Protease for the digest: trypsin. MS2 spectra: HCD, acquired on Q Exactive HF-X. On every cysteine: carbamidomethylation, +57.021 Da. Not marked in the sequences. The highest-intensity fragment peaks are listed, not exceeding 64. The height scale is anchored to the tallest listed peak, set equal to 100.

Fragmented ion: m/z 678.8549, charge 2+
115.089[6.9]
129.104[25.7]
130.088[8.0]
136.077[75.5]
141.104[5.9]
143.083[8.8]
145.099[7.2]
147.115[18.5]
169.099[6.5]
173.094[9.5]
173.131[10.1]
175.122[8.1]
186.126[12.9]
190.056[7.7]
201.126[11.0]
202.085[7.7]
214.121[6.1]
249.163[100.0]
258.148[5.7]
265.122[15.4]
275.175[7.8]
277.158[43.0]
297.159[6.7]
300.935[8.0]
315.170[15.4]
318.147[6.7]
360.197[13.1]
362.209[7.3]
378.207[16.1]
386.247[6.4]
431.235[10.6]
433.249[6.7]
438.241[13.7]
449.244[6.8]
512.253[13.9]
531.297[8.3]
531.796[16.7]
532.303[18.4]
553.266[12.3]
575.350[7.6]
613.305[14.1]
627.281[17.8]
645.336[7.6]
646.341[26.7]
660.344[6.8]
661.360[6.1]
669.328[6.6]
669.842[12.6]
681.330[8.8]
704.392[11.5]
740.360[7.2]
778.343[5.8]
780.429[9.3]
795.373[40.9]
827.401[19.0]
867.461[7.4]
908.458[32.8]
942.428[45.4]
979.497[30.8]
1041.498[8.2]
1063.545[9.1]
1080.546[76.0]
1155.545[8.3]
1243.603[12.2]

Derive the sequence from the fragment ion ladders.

Precursor m/z 678.8549, charge 2+, neutral mass 1355.695 Da.

For the y series, read from the C-terminus and start from water plus a proton (19.018):
y1 147.115: +128.097 = K
y2 275.175: +128.060 = Q
y3 438.241: +163.066 = Y
y4 553.266: +115.025 = D
y5 681.330: +128.064 = Q
y6 795.373: +114.043 = N
y7 908.458: +113.085 = L/I
y8 979.497: +71.039 = A
y9 1080.546: +101.049 = T
y10 1243.603: +163.057 = Y
From: last y ion; to: whole peptide (MH+); difference: 113.10 = L/I

b series from the N-terminal end, starting value H+ (1.007):
b2 277.158: +276.151 = a gap that may be L/I + Y (this step gives no order)
b3 378.207: +101.049 = T
b4 449.244: +71.037 = A

The match is IYTALNQDYQK (calculated mass 1355.672 Da). The ladders do not distinguish L from I.

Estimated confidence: 99%
Matched peaks:
y1-H2O	129.104
y1-NH3	130.088
imm Y	136.077
int(TA-CO)	145.099
y1	147.115
int(TA)	173.094
a2	249.163
y2-NH3	258.148
int(YT)	265.122
y2	275.175
b2	277.158
b3-H2O	360.197
b3	378.207
b4-H2O	431.235
y3	438.241
b4	449.244
y4	553.266
y10-H2O++	613.305
prec-H2O++	669.842
y5	681.330
y6-NH3	778.343
y6	795.373
y7	908.458
y8	979.497
y9	1080.546
y10	1243.603
Likely co-fragmented peptide: LSNVDSIDYSSR/2 at m/z 678.34, with y1 175.122, b2 201.126, b3 315.170, y4 512.253, y5 627.281, y7 827.401, y8 942.428, y9 1041.498, y10 1155.545